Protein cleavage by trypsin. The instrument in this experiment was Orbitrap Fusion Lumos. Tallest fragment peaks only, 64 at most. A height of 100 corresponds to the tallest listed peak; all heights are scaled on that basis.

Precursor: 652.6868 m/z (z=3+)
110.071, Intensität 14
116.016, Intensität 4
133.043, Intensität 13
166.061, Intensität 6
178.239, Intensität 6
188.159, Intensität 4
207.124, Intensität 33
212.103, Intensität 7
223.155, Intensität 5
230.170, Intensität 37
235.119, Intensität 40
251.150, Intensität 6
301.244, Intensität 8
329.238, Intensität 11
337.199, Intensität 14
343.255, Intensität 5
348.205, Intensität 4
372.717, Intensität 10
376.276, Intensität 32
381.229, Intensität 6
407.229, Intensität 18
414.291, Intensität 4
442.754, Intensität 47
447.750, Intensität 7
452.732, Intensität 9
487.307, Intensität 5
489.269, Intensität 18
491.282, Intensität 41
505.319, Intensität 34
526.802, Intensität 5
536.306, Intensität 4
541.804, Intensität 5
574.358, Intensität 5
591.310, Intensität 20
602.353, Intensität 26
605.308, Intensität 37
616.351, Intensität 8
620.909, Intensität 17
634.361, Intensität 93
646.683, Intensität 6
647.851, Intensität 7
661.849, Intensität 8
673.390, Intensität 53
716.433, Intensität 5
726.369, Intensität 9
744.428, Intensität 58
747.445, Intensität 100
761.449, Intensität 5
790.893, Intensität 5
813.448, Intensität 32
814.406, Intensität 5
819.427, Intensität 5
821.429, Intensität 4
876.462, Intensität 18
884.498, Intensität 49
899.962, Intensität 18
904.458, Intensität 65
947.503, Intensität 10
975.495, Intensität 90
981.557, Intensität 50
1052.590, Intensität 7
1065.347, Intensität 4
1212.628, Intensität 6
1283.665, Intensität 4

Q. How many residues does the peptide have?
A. Peptide length = 13 residues.

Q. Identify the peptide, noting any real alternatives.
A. (tmt)-VC(cam)LAAC(cam)APHLEEK(tmt) [0.99]

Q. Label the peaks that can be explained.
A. 110.071: immonium H; 133.043: immonium C(cam); 207.124: int PH-CO; 223.155: int HL-CO; 230.170: intact tag; 235.119: int PH; 251.150: int HL; 301.244: a1; 329.238: b1; 348.205: int PHL; 376.276: y1; 442.754: y5^2; 487.307: y2-H2O; 489.269: b2; 491.282: y6^2; 505.319: y2; 526.802: y7^2; 574.358: a3; 602.353: b3; 605.308: b9^2; 616.351: y3-H2O; 634.361: y3; 646.683: prec-H2O^3; 661.849: b10^2; 673.390: b4; 716.433: a5; 726.369: b11^2; 744.428: b5; 747.445: y4; 790.893: b12^2; 814.406: y12^2; 876.462: a6; 884.498: y5; 904.458: b6; 947.503: a7; 975.495: b7; 981.557: y6; 1052.590: y7; 1212.628: y8; 1283.665: y9